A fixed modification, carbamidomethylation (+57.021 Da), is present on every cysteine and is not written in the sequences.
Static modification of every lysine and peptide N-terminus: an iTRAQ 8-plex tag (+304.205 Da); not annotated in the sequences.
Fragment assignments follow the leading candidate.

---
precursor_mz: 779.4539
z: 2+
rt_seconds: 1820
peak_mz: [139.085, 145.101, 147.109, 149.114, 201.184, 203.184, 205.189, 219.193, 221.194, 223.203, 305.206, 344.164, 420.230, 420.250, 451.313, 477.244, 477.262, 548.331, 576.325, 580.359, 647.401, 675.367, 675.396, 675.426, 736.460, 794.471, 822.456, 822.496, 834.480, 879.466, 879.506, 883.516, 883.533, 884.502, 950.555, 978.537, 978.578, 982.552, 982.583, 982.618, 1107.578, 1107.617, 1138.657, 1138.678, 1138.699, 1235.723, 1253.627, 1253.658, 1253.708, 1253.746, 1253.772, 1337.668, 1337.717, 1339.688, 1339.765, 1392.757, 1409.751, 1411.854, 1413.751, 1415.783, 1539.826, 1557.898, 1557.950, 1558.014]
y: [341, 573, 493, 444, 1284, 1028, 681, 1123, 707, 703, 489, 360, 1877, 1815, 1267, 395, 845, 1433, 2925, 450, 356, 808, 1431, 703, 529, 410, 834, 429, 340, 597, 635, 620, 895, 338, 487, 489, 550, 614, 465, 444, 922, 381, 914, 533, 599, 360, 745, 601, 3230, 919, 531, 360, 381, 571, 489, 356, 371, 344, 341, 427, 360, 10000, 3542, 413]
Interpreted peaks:
mz,ion
451.313,y1
580.359,y2
736.460,y4
883.516,y5
982.583,y6
1138.678,y8
477.262,b2
576.325,b3
675.396,b4
822.456,b5
978.537,b7
1107.617,b8
548.331,a3
647.401,a4
794.471,a5
950.555,a7
1557.898,p
Peptide candidates:
  DGVVFGVEK (prob. 0.99)
Modified residues: only the fixed ones; Chemical formula: C57[13C]14H116N16[15N]2O20; Calculated mass: 1556.9024 Da; Error: -5.9 ppm; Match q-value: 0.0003; Species: Felis catus; Residues whose order the peaks leave open: G6-V7

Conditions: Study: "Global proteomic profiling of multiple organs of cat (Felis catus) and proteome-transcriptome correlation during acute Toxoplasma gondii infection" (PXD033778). The origin of the sample is Felis catus. The sample: time: 7 days post-infection. The digesting enzyme was trypsin. Instrument: TripleTOF 5600.